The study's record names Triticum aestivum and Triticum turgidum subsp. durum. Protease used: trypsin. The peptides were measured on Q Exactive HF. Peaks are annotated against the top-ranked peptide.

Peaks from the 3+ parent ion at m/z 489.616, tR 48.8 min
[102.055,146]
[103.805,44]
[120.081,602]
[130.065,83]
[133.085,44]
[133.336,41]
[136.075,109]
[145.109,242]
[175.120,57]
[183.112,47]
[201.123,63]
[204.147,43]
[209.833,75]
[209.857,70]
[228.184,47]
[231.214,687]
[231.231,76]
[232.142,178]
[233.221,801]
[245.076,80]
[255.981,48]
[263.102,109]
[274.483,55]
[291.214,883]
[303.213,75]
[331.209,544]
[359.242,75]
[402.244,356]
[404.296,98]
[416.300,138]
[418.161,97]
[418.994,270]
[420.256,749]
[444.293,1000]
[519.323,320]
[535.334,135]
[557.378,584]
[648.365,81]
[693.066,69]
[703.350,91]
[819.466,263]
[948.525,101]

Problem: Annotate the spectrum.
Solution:
* 291.214 = y1+ +K[iTRAQ4plex]
* 420.256 = y2+ +E
* 519.323 = y3+ +V
* 648.365 = y4+ +E
* 232.142 = b1+ +[iTRAQ4plex]-S
* 331.209 = b2+ +V
* 444.293 = b3+ +I
* 557.378 = b4+ +L
* 819.466 = b6+ +FD
* 948.525 = b7+ +E
* 402.244 = y2-H2O+
* 204.147 = a1+
* 303.213 = a2+
* 416.300 = a3+
* 245.076 = int DE
* 263.102 = int FD
* 102.055 = imm. E
* 120.081 = imm. F
* 145.109 = whole tag

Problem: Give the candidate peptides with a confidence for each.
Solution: [iTRAQ4plex]-SVILFDEVEK[iTRAQ4plex] (prob. 99%)

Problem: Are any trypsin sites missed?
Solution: Missed sites: 0.

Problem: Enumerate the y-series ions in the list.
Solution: y1, y2, y3 and y4.

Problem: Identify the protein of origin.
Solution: Chaperone protein ClpB1 (TRITD_1Av1G198060, A0A9R0QDK0, Triticum turgidum), residues 755 to 764; it is shared, with other genes numbering 49.